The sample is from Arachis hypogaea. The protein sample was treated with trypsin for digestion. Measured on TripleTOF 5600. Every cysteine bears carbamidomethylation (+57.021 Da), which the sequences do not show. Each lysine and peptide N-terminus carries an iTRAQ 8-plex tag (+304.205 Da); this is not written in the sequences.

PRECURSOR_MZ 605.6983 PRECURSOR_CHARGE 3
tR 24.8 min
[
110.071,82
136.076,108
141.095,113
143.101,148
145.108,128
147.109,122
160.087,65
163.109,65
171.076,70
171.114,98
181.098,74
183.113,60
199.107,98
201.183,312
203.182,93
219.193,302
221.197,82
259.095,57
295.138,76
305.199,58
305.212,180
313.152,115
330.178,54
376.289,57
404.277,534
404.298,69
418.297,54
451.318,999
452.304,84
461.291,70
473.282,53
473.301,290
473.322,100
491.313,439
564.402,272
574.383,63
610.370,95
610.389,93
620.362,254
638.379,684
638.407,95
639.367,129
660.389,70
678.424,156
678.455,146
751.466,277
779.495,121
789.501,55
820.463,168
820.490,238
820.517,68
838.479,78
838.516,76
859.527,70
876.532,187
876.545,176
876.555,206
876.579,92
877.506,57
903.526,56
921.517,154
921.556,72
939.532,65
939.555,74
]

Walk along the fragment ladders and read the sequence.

Converting the precursor at m/z 605.6983 (3+) to neutral mass gives 1814.073 Da.

Reading the y ions from the C-terminus, with water plus a proton (19.018) as the start:
y1 451.318: +432.300 = K(+304.21)
y2 564.402: +113.084 = L/I
y4 779.495: +215.093 = a gap that fits N + T, or Q + S (order open)
y5 876.545: +97.050 = P
Subtract the last y ion from the whole peptide (MH+): 938.54 = an open gap

b ladder from the N-terminus, baseline proton = 1.007:
b1 404.277: +403.270 = V with the terminal +304.21
b2 491.313: +87.036 = S
b3 638.379: +147.066 = F
b4 751.466: +113.087 = L/I
b6 939.555: +188.089 = a gap that fits S + T (order open)

Sequence with mass gaps: VSFL<188.089>P<215.093>LK. Read L as L or I.

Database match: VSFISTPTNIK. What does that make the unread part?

ST accounts for the 188.089 gap (calc. 188.080).
TN accounts for the 215.093 gap (calc. 215.091).
Total: 1814.076 Da calculated, 1814.073 Da from the precursor.

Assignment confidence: 99%
Fragment matches: 171.114 is internal-TP-CO | 181.098 is internal-TP-H2O | 199.107 is internal-TP | 295.138 is internal-PTN-H2O | 305.212 is intact tag | 313.152 is internal-PTN | 376.289 is a1 | 404.277 is b1 | 451.318 is y1 | 473.301 is b2-H2O | 491.313 is b2 | 564.402 is y2 | 610.389 is a3 | 638.379 is b3 | 751.466 is b4 | 779.495 is y4 | 820.490 is b5-H2O | 859.527 is y5-NH3 | 876.545 is y5 | 939.555 is b6